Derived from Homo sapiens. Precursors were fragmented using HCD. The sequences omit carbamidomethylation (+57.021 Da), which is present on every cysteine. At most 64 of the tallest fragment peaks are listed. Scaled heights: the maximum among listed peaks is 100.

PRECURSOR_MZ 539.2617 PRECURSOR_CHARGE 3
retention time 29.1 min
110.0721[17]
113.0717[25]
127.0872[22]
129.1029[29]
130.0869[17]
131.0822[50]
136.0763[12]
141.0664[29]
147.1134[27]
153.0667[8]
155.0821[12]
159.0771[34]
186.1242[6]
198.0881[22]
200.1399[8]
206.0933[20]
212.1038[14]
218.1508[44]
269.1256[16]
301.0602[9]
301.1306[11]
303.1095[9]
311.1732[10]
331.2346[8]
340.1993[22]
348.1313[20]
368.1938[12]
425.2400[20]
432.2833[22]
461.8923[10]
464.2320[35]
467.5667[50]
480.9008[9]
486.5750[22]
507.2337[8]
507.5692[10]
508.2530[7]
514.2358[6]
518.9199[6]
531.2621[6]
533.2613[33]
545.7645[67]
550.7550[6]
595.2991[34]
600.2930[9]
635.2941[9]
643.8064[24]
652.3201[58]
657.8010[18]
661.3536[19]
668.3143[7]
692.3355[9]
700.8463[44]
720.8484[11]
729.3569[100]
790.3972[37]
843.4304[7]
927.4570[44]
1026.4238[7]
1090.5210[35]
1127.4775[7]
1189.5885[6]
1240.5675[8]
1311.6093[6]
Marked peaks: 147.1134 y1 +K | 218.1508 y2 +A | 331.2346 y3 +I | 432.2833 y4 +T | 661.3536 y6 +ND | 790.3972 y7 +E | 927.4570 y8 +H | 464.2320 y8(2+) | 1090.5210 y9 +Y | 545.7645 y9(2+) | 1189.5885 y10 +V | 595.2991 y10(2+) | 652.3201 y11(2+) +N | 700.8463 y12(2+) +P | 467.5667 y12(3+) | 729.3569 y13(2+) +G | 486.5750 y13(3+) | 159.0771 b2 +GT | 129.1029 y1-18 | 130.0869 y1-17 | 200.1399 y2-18 | 643.8064 y11-17(2+) | 692.3355 y12-17(2+) | 720.8484 y13-17(2+) | 141.0664 b2-18 | 198.0881 b3-18 | 508.2530 b6-18 | 131.0822 a2 | 533.2613 prec-18(3+) | 127.0872 int GP-28 | 155.0821 int GP | 212.1038 int PN | 269.1256 int GPN | 301.1306 int YH | 311.1732 int PNV | 368.1938 int GPNV | 110.0721 imm(H) | 136.0763 imm(Y)
Proposed sequence: GTGPNVYHENDTIAK
Match confidence: near certain, 99%
Molecular formula: C69H106N20O25
Theoretical neutral mass: 1614.7638 Da
Matched intensity: 79%
Bonds covered: 12 of 14
Species: Homo sapiens
Precursor neutral mass: 1614.763 Da